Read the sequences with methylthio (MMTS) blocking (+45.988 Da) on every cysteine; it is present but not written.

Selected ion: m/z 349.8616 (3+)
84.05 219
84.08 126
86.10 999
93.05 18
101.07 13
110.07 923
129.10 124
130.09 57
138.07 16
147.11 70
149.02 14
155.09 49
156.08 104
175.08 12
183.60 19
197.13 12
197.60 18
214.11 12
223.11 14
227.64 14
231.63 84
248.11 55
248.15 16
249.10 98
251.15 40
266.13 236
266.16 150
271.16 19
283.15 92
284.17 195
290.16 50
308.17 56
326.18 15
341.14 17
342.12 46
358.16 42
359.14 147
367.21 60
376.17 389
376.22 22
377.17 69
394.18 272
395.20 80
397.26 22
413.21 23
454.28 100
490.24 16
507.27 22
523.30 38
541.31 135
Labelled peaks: 84.05: Q-NH3 immonium, 84.08: K-NH3 immonium, 86.10: L/I immonium, 101.07: Q immonium, 110.07: H immonium, 129.10: y1-H2O, 130.09: y1-NH3, 147.11: y1, 197.60: b3++, 227.64: y4++, 248.11: b2-H2O, 249.10: b2-NH3, 251.15: int. LH, 266.13: b2, 266.16: y2-H2O, 271.16: y5++, 284.17: y2, 308.17: int. GLH, 376.17: b3-H2O, 394.18: b3, 397.26: y3, 454.28: y4, 490.24: b4-NH3, 507.27: b4, 523.30: y5-H2O, 541.31: y5
Putative IDs:
1) HQQLSGLHK (99%)
Modifications: none
Calculated mass: 1046.5621 Da
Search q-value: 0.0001
Source protein: RNA-binding protein 10 (RBM10, P98175)
Residues: 777-785
Precursor neutral mass: 1046.563 Da
Order taken from the database: H1-Q2

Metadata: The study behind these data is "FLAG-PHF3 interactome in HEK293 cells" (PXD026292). The biological material was derived from Homo sapiens. The sample: strain: HEK293T; material: cells (anti-FLAG immunoprecipitate); treatment: empty vector control; time: 48 h after transfection; extract: glycine eluate, trypsin digest. Proteins were proteolysed with trypsin. The measurements used Q Exactive as the mass spectrometer and HCD for fragmentation.